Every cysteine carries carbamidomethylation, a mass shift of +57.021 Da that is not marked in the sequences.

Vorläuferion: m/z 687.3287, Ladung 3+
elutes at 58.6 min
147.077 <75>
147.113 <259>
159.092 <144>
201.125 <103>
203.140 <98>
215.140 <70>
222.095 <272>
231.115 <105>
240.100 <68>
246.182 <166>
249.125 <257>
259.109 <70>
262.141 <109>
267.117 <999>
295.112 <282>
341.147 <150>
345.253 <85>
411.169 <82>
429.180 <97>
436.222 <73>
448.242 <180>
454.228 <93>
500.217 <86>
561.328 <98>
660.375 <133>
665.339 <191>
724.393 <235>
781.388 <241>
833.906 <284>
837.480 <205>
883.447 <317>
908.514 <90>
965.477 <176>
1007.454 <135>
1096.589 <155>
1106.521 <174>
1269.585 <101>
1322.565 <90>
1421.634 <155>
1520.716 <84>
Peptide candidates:
1. MYVTLDRYENDWEVVK (high)
Chemical formula: C93H138N22O29S | Calculated mass: 2058.9721 Da | Precursor error: -3.8 ppm | Precursor neutral mass: 2058.964 Da | Residues whose order the peaks leave open: M1-Y2, T4-D11, W12-E13
Ions assigned:
147.113	y1+
246.182	y2+
345.253	y3+
660.375	y5+
833.906	y13++
883.447	y14++
295.112	b2+
436.222	y7-H2O++
267.117	a2+
201.125	internal-VT
215.140	internal-TL
159.092	immonium W

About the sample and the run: Experimental condition: organism: Arabidopsis thaliana; strain: Columbia; material: submerged culture medium; genotype: wild type; medium: B5 liquid medium with 1% sucrose; extract: Lys-C/trypsin digest. The proteins were cleaved with trypsin. The mass spectrometer used was Q Exactive, with HCD as the fragmentation method.